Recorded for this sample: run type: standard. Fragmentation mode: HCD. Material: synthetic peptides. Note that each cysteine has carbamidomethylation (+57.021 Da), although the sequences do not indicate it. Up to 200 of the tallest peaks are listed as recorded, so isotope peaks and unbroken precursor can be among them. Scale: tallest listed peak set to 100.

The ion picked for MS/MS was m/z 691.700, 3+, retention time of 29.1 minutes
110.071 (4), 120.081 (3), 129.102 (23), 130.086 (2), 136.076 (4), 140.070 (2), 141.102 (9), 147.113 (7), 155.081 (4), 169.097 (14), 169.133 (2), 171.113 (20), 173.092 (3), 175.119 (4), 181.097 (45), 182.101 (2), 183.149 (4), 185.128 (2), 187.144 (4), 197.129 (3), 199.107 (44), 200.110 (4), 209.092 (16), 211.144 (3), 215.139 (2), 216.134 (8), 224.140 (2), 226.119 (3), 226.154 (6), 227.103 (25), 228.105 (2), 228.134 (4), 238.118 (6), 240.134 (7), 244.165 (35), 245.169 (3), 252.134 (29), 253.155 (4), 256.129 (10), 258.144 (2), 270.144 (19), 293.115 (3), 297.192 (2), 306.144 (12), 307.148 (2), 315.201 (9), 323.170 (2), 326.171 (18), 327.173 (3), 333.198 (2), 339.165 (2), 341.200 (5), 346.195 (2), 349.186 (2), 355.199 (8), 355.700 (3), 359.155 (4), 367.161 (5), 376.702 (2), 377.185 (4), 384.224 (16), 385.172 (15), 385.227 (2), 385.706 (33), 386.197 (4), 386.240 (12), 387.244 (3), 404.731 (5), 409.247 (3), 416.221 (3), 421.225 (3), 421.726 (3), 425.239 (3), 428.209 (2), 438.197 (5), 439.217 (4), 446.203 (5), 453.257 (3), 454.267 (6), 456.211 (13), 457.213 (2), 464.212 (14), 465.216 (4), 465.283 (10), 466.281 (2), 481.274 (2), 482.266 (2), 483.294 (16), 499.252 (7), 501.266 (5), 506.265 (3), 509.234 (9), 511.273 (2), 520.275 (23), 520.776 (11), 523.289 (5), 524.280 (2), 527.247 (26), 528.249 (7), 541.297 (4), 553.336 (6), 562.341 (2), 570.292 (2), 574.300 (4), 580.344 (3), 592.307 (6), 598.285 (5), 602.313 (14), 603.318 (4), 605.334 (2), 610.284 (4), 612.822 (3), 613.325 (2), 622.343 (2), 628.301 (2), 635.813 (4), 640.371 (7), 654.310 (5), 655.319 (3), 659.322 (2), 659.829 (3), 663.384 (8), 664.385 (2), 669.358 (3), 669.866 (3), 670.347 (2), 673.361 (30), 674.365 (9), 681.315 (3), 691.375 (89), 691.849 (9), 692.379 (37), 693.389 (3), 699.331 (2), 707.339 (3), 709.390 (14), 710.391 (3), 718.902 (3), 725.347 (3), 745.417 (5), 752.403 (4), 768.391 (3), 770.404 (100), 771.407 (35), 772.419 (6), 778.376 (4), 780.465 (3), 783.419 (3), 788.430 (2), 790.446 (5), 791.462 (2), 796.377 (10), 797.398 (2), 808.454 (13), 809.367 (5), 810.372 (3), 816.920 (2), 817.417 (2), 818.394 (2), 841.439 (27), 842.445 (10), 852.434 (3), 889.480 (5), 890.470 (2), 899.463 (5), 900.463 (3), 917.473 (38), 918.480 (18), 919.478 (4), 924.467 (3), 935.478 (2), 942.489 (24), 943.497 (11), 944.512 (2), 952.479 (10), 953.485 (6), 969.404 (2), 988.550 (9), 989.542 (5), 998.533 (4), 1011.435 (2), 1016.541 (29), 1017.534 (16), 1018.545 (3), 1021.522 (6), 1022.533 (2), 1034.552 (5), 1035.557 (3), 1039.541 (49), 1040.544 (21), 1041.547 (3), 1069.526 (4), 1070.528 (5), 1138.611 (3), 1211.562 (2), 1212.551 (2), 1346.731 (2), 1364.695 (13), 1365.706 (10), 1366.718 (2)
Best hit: EPPASKVPEVPTAPATDAAPK
Match probability: 99%
Modified residues: none
Elemental formula: C92H149N23O31
Explained intensity: 61%
Order taken from the database: E1-P2, P3-V7, P8-E9, P14-A15
Ion assignments:
| m/z | ion |
|---|---|
| 770.40 | y(8) |
| 1039.54 | y(11) |
| 199.11 | a(2) |
| 917.47 | b(9)-H2O |
| 771.41 | y(8) 13C |
| 244.17 | y(2) |
| 385.71 | y(8)^2 |
| 1016.54 | b(10)-H2O |
| 252.13 | internal PTA-H2O |
| 841.44 | y(9) |
| 527.25 | internal PATDAA |
| 227.10 | b(2) |
| 942.49 | y(10) |
| 520.28 | y(11)^2 |
| 129.10 | y(1)-H2O |
| 1040.54 | y(11) 13C |
| 270.14 | internal PTA |
| 326.17 | internal VPE |
| 918.48 | b(9)-H2O 13C |
| 209.09 | b(2)-H2O |
| 483.29 | internal PASKV |
| 384.22 | internal PASK |
| 385.17 | internal PATD |
| 464.21 | b(5)-H2O |
| 709.39 | b(7) |
| 602.31 | y(6) |
| 169.10 | internal PA |
| 1364.70 | y(14) |
| 456.21 | internal PATDA |
| 386.24 | y(4) |
| 306.14 | b(3)-H2O |
| 520.78 | y(11)^2 13C |
| 943.50 | y(10) 13C |
| 1365.71 | y(14) 13C |
| 256.13 | internal PAS |
| 842.45 | y(9) 13C |
| 315.20 | y(3) |
| 141.10 | internal PA-CO |
| 355.20 | b(7)^2 |
| 216.13 | internal SK |
| 240.13 | internal APA |
| 147.11 | y(1) |
| 528.25 | internal PATDAA 13C |
| 1021.52 | y(11)-H2O |
| 226.15 | y(2)-H2O |
| 238.12 | internal PAS-H2O |
| 592.31 | b(6)-H2O |
| 454.27 | internal KVPE |
| 1034.55 | b(10) |
| 501.27 | y(5) |
| 377.19 | b(4)-H2O |
| 155.08 | internal TA-H2O |
| 919.48 | b(9)-H2O 13C2 |
| 603.32 | y(6) 13C |
| 359.16 | internal ATDA |
| 200.11 | a(2) 13C |
| 465.22 | b(5)-H2O 13C |
| 1041.55 | y(11) 13C2 |
| 387.24 | y(4) 13C |
| 327.17 | internal VPE 13C |
| 421.23 | y(9)^2 |
| 580.34 | internal PPASKV |
| 710.39 | b(7) 13C |
| 197.13 | internal VP |
| 355.70 | b(7)^2 13C |
| 421.73 | y(9)^2 13C |
| 425.24 | internal VPEV |
| 1138.61 | y(12) |
| 1035.56 | b(10) 13C |
| 245.17 | y(2) 13C |
| 173.09 | internal TA |
| 169.13 | internal VP-CO |
| 788.43 | b(8)-H2O |
| 1022.53 | y(11)-H2O 13C |
| 376.70 | y(8)-H2O^2 |
| 481.27 | internal PPASK |
| 130.09 | y(1)-NH3 |
| 346.20 | b(7)-H2O^2 |
| 935.48 | b(9) |
| 1366.72 | y(14) 13C2 |
| 385.23 | internal PASK 13C |
| 457.21 | internal PATDA 13C |
| 307.15 | b(3)-H2O 13C |
| 228.11 | b(2) 13C |
| 297.19 | y(3)-H2O |
| 511.27 | y(11)-H2O^2 |